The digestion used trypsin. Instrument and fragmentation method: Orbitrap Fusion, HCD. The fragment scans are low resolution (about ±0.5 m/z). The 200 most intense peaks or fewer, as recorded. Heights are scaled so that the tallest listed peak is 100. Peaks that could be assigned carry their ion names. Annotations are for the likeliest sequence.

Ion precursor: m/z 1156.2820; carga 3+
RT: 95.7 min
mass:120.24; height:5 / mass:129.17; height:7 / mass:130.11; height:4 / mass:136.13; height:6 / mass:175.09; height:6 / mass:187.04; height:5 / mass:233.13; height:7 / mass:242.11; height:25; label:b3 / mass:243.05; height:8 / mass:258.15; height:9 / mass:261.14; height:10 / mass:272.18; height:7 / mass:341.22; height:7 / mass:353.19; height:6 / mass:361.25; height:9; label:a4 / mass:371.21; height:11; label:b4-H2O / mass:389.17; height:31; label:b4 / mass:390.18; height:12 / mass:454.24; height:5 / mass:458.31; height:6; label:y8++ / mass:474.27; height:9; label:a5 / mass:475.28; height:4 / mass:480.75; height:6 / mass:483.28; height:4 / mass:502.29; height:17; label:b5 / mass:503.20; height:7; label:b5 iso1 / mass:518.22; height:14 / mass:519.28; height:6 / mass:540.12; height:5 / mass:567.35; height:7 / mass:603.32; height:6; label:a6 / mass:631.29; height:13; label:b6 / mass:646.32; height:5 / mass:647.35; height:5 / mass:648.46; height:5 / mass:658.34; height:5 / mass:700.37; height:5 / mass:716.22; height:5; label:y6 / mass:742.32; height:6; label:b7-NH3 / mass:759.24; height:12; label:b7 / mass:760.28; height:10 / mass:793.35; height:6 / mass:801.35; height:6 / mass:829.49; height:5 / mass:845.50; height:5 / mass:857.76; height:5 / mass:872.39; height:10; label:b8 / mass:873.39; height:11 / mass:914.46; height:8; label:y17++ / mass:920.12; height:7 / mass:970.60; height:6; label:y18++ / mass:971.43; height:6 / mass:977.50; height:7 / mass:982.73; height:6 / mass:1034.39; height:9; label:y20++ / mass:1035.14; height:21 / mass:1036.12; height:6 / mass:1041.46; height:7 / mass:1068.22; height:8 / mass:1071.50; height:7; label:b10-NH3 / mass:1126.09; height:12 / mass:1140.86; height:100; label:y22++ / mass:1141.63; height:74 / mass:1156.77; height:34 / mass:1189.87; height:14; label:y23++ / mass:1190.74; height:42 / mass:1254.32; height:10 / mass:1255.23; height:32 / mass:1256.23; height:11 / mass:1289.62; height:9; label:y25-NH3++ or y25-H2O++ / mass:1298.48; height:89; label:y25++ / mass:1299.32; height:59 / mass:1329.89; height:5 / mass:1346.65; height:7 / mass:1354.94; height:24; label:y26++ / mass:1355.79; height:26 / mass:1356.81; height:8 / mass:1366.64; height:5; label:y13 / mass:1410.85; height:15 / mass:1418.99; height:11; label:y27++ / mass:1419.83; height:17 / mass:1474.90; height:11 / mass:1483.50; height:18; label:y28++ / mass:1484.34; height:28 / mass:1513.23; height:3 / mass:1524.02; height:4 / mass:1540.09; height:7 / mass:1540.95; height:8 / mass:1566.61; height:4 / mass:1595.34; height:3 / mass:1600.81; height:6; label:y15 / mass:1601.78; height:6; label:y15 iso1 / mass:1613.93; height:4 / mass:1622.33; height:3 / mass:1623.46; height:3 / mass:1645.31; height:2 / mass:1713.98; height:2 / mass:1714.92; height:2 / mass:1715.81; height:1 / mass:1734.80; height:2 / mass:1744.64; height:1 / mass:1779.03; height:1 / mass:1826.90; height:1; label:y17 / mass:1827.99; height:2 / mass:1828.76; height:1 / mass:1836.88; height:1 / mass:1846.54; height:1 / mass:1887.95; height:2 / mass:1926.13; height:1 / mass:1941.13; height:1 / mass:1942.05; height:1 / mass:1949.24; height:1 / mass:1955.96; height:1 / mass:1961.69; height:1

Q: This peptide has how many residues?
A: Length: 33 residues.

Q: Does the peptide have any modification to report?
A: No, none to report.

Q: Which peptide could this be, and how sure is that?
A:
  GAIFIEQISEVPDGAILIFSAHGVSQAVRNEAK, 98%

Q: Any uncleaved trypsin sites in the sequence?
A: It contains 1, located after R29.

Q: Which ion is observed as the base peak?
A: Ion: y22++. m/z: 1140.86. Corresponds to the last 22 residues (PDGAILIFSAHGVSQAVRNEAK), charge 2+.